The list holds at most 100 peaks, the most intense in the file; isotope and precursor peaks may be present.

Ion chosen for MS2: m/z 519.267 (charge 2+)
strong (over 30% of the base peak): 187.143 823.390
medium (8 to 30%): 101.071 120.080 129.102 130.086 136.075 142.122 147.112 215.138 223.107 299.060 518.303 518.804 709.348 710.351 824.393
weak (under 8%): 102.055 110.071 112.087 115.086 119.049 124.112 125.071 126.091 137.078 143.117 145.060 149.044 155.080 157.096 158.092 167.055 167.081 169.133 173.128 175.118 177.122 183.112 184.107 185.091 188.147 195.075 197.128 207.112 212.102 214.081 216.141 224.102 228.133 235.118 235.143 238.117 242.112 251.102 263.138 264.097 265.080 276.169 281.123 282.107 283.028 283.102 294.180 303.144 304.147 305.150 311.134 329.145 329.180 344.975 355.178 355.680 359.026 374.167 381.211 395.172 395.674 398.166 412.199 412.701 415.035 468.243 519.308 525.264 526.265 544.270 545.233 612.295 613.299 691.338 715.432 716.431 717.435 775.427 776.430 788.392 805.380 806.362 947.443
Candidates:
- TINPSGSSFK (confidence 0.99)
Explained intensity: 57%
Bonds covered: 8 of 9
Species: Brugia malayi
Labelled peaks: 120.080 imm(F) | 129.102 y1-18 | 130.086 y1-17 | 145.060 internal-SG | 147.112 y1 | 157.096 internal-PS-28 | 167.081 internal-PS-18 | 184.107 internal-NP-28 | 185.091 internal-PS | 187.143 a2 | 188.147 a2 isotope | 197.128 b2-18 | 212.102 internal-NP | 215.138 b2 | 216.141 b2 isotope | 224.102 internal-PSG-18 | 228.133 internal-IN | 242.112 internal-PSG | 263.138 y5(2+) | 276.169 y2-18 | 294.180 y2 | 329.145 internal-PSGS | 329.180 b3 | 355.178 y7(2+) | 355.680 y7(2+) isotope | 381.211 y3 | 412.199 y8(2+) | 412.701 y8(2+) isotope | 468.243 y4 | 525.264 y5 | 526.265 y5 isotope | 612.295 y6 | 613.299 y6 isotope | 691.338 y7-18 | 709.348 y7 | 710.351 y7 isotope | 805.380 y8-18 | 806.362 y8-17 | 823.390 y8 | 824.393 y8 isotope

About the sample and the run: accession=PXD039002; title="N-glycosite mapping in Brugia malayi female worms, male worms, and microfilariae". The material is from Brugia malayi. Sample details: material: microfilariae; time: microfilariae; treatment: PNGase F deglycosylation in 18O water; extract: total tryptic peptides (no enrichment). Proteins were digested with trypsin. Peptides were fragmented with HCD and the spectra were recorded on Q Exactive.